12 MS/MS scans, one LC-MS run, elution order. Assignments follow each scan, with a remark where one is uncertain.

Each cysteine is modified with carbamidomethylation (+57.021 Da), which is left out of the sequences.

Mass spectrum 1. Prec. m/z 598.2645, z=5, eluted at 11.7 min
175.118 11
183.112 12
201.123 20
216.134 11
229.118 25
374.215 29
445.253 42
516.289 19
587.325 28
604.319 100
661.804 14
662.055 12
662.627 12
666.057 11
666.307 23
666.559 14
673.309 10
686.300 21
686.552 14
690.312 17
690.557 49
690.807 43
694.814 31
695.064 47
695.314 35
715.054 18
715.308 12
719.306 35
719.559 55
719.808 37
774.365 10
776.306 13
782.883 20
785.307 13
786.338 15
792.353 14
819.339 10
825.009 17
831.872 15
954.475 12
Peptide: IDASKNEEDEGHSNSS[Phospho]PRHTEAAAAQR
Assignment confidence: leaning
Other candidates: IDASKNEEDEGHSNS[Phospho]SPRHTEAAAAQR, doubtful
Too few site-determining ions to place the modification firmly.
Source protein: Heterogeneous nuclear ribonucleoprotein D0 (Hnrnpd, Q60668); Protein's organism: Mus musculus
Explained peaks for the first candidate: y1 = 175.118 | a2 = 201.123 | b2 = 229.118 | y3 = 374.215 | y4 = 445.253 | y5 = 516.289 | y6 = 587.325 | y11(2+) = 604.319 | y18(3+) = 662.627 | y15-H3PO4(2+) = 782.883 | y22(3+) = 825.009 | y15(2+) = 831.872 | y9 = 954.475

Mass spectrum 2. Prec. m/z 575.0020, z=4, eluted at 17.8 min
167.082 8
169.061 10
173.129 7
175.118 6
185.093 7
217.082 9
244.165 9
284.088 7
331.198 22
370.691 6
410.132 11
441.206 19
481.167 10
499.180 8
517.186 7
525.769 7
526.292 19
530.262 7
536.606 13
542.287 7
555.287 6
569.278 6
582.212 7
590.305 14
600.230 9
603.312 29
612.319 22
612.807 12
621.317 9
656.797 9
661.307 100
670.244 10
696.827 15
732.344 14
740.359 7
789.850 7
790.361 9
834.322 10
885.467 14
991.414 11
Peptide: EGDGSATTDAAPATS[Phospho]PKAEEPSK
Assignment confidence: leaning
Other candidates: EGDGSATTDAAPAT[Phospho]SPKAEEPSK, doubtful
Too few site-determining ions to place the modification firmly.
Source protein: Neuromodulin (Gap43, P06837); Protein's organism: Mus musculus
Explained peaks for the first candidate: PS-H2O internal = 167.082 | b2-H2O = 169.061 | PS internal = 185.093 | TD internal = 217.082 | b3-H2O = 284.088 | y3 = 331.198 | y12(3+) = 441.206 | b6-H2O = 499.180 | b6 = 517.186 | b7-H2O = 600.230 | y12-H3PO4(2+) = 612.319 | y12(2+) = 661.307 | y13(2+) = 696.827 | y14(2+) = 732.344 | y15(2+) = 789.850 | b9 = 834.322 | y8 = 885.467

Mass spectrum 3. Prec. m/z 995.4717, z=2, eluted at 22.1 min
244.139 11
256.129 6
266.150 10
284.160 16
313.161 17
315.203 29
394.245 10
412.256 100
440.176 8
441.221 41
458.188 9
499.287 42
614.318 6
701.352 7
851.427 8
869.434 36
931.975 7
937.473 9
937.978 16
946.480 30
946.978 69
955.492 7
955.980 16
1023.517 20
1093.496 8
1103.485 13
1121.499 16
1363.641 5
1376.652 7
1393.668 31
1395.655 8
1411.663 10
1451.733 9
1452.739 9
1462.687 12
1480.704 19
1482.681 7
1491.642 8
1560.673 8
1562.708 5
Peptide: RSS[Phospho]QPSPTTVPASDSPPAK
Assignment confidence: fairly confident
Other candidates: RS[Phospho]SQPSPTTVPASDSPPAK, doubtful
Too few site-determining ions to place the modification firmly.
Modified residues: phosphorylation on S3; Source protein: MAP7 domain-containing protein 1 (Map7d1, A2AJI0); Protein's organism: Mus musculus; Residues whose order the peaks leave open: R1-S2, S3-Q4, P5-V10, P11-A12, P17-K19
Explained peaks for the first candidate: b2 = 244.139 | PAS internal = 256.129 | PPA internal = 266.150 | b3-H3PO4 = 313.161 | y3 = 315.203 | y4-H2O = 394.245 | y4 = 412.256 | b4-H3PO4 = 441.221 | PASDS internal = 458.188 | y5 = 499.287 | y6 = 614.318 | y7 = 701.352 | y9-H2O = 851.427 | y9 = 869.434 | p-H3PO4(2+) = 946.480 | b10-H3PO4 = 1023.517 | a10 = 1093.496 | b10-H2O = 1103.485 | b10 = 1121.499 | b14-H3PO4 = 1393.668 | y15 = 1451.733 | y15 isotope = 1452.739 | b15-H3PO4 = 1480.704 | b14 = 1491.642 | b15-H2O = 1560.673

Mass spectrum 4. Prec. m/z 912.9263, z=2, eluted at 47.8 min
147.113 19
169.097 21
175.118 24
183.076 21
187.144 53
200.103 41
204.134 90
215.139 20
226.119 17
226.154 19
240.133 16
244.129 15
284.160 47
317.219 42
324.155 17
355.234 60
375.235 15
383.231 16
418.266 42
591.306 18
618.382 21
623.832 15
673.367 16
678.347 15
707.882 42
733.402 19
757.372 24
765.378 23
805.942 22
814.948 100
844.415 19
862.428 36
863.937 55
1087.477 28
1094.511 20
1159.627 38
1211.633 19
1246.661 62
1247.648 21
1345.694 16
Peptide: TIS[Phospho]VSGS[Phospho]TAKDTVTIGK
Assignment confidence: tentative
Other candidates: TIS[Phospho]VSGST[Phospho]AKDTVTIGK, tentative
Too few site-determining ions to place the modification firmly.
Source protein: DmX-like protein 2 (Dmxl2, Q8BPN8); Protein's organism: Mus musculus
Explained peaks for the first candidate: y1 = 147.113 | a2 = 187.144 | y2 = 204.134 | b2 = 215.139 | KD internal = 244.129 | b3-H3PO4 = 284.160 | y3 = 317.219 | b4-H3PO4 = 383.231 | y4 = 418.266 | y6 = 618.382 | y13-H3PO4(2+) = 623.832 | y14-H3PO4(2+) = 673.367 | p-H3PO4(2+) = 863.937 | y12-H3PO4 = 1159.627 | y13-H3PO4 = 1246.661

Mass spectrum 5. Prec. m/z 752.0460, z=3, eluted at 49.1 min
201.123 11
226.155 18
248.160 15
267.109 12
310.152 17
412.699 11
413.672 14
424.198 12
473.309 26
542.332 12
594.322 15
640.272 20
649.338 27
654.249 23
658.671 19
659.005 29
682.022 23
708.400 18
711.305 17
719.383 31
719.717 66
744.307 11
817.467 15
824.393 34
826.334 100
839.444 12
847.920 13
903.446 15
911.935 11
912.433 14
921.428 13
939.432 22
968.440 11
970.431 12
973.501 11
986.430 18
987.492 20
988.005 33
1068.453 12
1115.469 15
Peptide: LPSAETLKETSLGRPS[Phospho]CVTK
Assignment confidence: doubtful
Other candidates: LPSAETLKETS[Phospho]LGRPSCVTK, doubtful; LPSAETLKET[Phospho]SLGRPSCVTK, doubtful
Too few site-determining ions to place the modification firmly.
Explained peaks for the first candidate: y2 = 248.160 | y11-H3PO4(2+) = 594.322 | p-H3PO4(3+) = 719.383 | p-H3PO4(3+) isotope = 719.717 | y18-H3PO4(2+) = 973.501

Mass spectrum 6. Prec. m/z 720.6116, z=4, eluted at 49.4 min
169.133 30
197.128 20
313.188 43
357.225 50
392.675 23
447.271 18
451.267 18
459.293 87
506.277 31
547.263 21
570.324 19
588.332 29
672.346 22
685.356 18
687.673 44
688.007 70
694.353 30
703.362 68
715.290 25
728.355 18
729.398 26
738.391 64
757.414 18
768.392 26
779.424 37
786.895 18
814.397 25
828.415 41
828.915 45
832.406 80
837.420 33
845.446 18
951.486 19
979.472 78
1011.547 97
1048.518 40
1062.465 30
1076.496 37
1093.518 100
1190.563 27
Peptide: VTRPNTS[Phospho]PEKPVSVTINFEDEPSKK
Assignment confidence: leaning
Other candidates: VTRPNT[Phospho]SPEKPVSVTINFEDEPSKK, doubtful
Too few site-determining ions to place the modification firmly.
Source protein: Sodium bicarbonate cotransporter 3 (Slc4a7, Q8BTY2); Protein's organism: Mus musculus
Explained peaks for the first candidate: PV-CO internal = 169.133 | PV internal = 197.128 | PSK internal = 313.188 | b3 = 357.225 | y4 = 459.293 | y9(2+) = 547.263 | y5-H2O = 570.324 | y5 = 588.332 | y6-H2O = 685.356 | y6 = 703.362 | b13-H2O(2+) = 728.355 | b7-H3PO4 = 738.391 | b14(2+) = 786.895 | y7-H2O = 814.397 | b15-H2O(2+) = 828.415 | b15-H2O(2+) isotope = 828.915 | y7 = 832.406 | b15(2+) = 837.420 | y15(2+) = 845.446 | y8 = 979.472 | b9 = 1062.465 | y9-NH3 = 1076.496 | y9 = 1093.518 | b10 = 1190.563

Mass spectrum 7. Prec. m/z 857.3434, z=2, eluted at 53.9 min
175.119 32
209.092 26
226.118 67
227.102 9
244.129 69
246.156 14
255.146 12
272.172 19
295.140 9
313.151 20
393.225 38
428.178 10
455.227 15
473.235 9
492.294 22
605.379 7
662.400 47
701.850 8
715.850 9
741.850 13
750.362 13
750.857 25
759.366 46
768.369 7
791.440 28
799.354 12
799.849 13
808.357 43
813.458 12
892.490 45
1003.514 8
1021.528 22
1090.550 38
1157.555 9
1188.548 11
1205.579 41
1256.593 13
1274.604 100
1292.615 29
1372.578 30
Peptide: DKS[Phospho]DS[Phospho]ETEGLVFAR
Assignment confidence: confident
Other candidates: none close
Modified residues: phosphorylation on S3 and phosphorylation on S5; Source protein: Erythrocyte membrane protein band 4.1 like 1 (Epb41l1, E9PV14); Protein's organism: Mus musculus; Residues whose order the peaks leave open: D1-K2, S3-S5
Explained peaks: y1 = 175.119 | b2-H2O = 226.118 | b2-NH3 = 227.102 | b2 = 244.129 | y2 = 246.156 | b3-H3PO4 = 313.151 | y3 = 393.225 | b4-H3PO4 = 428.178 | y4 = 492.294 | y5 = 605.379 | y6 = 662.400 | y7 = 791.440 | p-H3PO4(2+) = 808.357 | y8 = 892.490 | y9-H2O = 1003.514 | y9 = 1021.528 | y10-H3PO4 = 1090.550 | y11-H3PO4 = 1205.579 | y12-H3PO4 = 1372.578

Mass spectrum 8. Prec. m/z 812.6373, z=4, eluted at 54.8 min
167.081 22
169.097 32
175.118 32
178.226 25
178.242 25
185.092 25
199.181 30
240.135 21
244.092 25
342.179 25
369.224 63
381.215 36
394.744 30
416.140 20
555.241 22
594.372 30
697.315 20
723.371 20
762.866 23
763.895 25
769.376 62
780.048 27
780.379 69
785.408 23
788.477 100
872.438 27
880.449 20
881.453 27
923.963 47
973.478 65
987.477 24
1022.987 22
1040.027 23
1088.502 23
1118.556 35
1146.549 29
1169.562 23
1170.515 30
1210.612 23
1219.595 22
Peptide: IADGNEITTGTMVSSIDSEKQDS[Phospho]PPPKPPR
Assignment confidence: doubtful
Other candidates: IADGNEITTGTMVSS[Phospho]IDSEKQDSPPPKPPR, doubtful; IADGNEITTGTMVSSIDS[Phospho]EKQDSPPPKPPR, doubtful
Too few site-determining ions to place the modification firmly.
Explained peaks for the first candidate: y1 = 175.118 | ADG internal = 244.092 | y3 = 369.224 | y7(2+) = 394.744 | DGNE internal = 416.140 | y5 = 594.372 | y13-H2O(2+) = 762.866 | y7 = 788.477 | y16-H3PO4(2+) = 880.449 | y17-H3PO4(2+) = 923.963

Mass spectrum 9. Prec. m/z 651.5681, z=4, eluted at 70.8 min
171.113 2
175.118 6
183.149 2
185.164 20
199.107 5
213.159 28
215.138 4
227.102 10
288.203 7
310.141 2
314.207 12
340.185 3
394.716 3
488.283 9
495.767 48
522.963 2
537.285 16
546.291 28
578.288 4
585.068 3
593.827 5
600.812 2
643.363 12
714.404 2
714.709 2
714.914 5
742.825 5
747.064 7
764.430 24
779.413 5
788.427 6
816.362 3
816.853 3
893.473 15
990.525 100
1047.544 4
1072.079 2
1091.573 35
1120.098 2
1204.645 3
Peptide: T[Phospho]TETRRSQEVTDFLAPLQTSSR
Assignment confidence: doubtful
Other candidates: TTETRRSQEVT[Phospho]DFLAPLQTSSR, doubtful; TTETRRS[Phospho]QEVTDFLAPLQTSSR, doubtful; TT[Phospho]ETRRSQEVTDFLAPLQTSSR, doubtful
Too few site-determining ions to place the modification firmly.
Explained peaks for the first candidate: y1 = 175.118 | y7(2+) = 394.716 | y5 = 578.288 | b12(2+) = 742.825 | y7 = 788.427 | b13(2+) = 816.362
Likely interfering peptide: VLTPELYAELR [z=2] - b2 = 213.159 | y2 = 288.203 | b3 = 314.207 | y4 = 488.283 | y6 = 764.430 | y7 = 893.473 | y8 = 990.525 | y9 = 1091.573

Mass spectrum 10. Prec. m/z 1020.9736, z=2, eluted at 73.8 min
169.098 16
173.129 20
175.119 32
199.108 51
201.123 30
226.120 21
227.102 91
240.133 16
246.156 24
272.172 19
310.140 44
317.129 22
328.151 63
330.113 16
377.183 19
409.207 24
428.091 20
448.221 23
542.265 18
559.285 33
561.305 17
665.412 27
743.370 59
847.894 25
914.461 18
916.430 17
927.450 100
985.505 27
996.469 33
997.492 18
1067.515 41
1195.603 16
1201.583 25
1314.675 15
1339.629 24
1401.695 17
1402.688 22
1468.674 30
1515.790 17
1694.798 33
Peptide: S[Phospho]MEVLSITDAGSGGSPVPTR
Assignment confidence: fairly confident
Other candidates: none close
Modified residues: phosphorylation on S1; Source protein: Serine/threonine-protein kinase BRSK1 (Brsk1, Q5RJI5); Protein's organism: Mus musculus; Residues whose order the peaks leave open: S1-E3, V4-L5, T8-D9, G11-T19
Explained peaks: y1 = 175.119 | b3-H3PO4 = 330.113 | b3 = 428.091 | b5-H3PO4 = 542.265 | y10 = 914.461 | y11 = 985.505 | y13 = 1201.583 | y14 = 1314.675 | y15 = 1401.695 | y15 isotope = 1402.688

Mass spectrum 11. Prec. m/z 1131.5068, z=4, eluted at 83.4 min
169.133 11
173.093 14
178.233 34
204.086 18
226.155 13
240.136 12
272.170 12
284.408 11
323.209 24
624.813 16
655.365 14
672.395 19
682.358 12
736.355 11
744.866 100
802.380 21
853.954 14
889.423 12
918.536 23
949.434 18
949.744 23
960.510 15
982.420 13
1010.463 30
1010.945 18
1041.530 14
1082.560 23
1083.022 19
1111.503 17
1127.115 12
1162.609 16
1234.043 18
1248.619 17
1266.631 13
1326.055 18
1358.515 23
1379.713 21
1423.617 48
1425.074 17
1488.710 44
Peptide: AEPPKPEVVDSTESIPVS[Phospho]DEDSDAMVDDPNDEDFVPFRPR
Assignment confidence: tentative
Other candidates: none close
Explained peaks: a2 = 173.093 | PK internal = 226.155 | y2 = 272.170 | PPK internal = 323.209 | y5-NH3 = 655.365 | y5 = 672.395 | y12-NH3(2+) = 736.355 | y12(2+) = 744.866 | y13(2+) = 802.380 | y7 = 918.536 | y17(2+) = 1010.463 | y19(2+) = 1111.503 | y9 = 1162.609 | y25-H3PO4(2+) = 1423.617 | y12 = 1488.710

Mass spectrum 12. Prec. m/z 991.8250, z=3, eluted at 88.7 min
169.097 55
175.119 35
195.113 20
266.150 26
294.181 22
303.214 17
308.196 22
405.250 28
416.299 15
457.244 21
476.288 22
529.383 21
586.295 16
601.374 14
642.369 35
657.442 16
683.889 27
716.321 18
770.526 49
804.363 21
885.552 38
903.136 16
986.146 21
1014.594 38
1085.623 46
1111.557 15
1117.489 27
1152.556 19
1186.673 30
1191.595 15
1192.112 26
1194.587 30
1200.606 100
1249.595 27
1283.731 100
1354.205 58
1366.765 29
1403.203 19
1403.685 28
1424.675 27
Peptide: APPPLPPVYSMETET[Phospho]PTAEDIQLLKR
Assignment confidence: fairly confident
Other candidates: none close
Modified residues: phosphorylation on T15; Source protein: Serine/threonine-protein phosphatase 2A 56 kDa regulatory subunit (Ppp2r5d, Q7TNL5); Protein's organism: Mus musculus; Residues whose order the peaks leave open: A1-P2, P4-L5, V8-T15
Explained peaks: b2 = 169.097 | y1 = 175.119 | PP internal = 195.113 | b3 = 266.150 | PPV internal = 294.181 | y2 = 303.214 | PPL internal = 308.196 | PPPL internal = 405.250 | y3 = 416.299 | PPVY internal = 457.244 | b5 = 476.288 | y4 = 529.383 | PPLPPV internal = 601.374 | y11(2+) = 642.369 | y5 = 657.442 | y12-H3PO4(2+) = 683.889 | y6 = 770.526 | y7 = 885.552 | p-NH3(3+) = 986.146 | y8 = 1014.594 | y9 = 1085.623 | y19(2+) = 1152.556 | y10 = 1186.673 | y21-H3PO4(2+) = 1200.606 | y21(2+) = 1249.595 | y11 = 1283.731 | y24-H3PO4(2+) = 1354.205 | y12-H3PO4 = 1366.765 | y24(2+) = 1403.203

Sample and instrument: Sample source (organism): Mus musculus. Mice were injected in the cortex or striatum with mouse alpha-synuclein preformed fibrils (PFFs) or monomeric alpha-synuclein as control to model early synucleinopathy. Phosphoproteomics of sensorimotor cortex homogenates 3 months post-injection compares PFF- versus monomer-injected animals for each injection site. Experimental condition: strain: C57; material: sensorimotor cortex homogenate; treatment: alpha-synuclein preformed fibrils; time: 3 months post-injection; extract: phosphopeptide enrichment (PolyMAC). The proteins were cleaved with trypsin. Instrument: Orbitrap Fusion Lumos (fragmentation by HCD).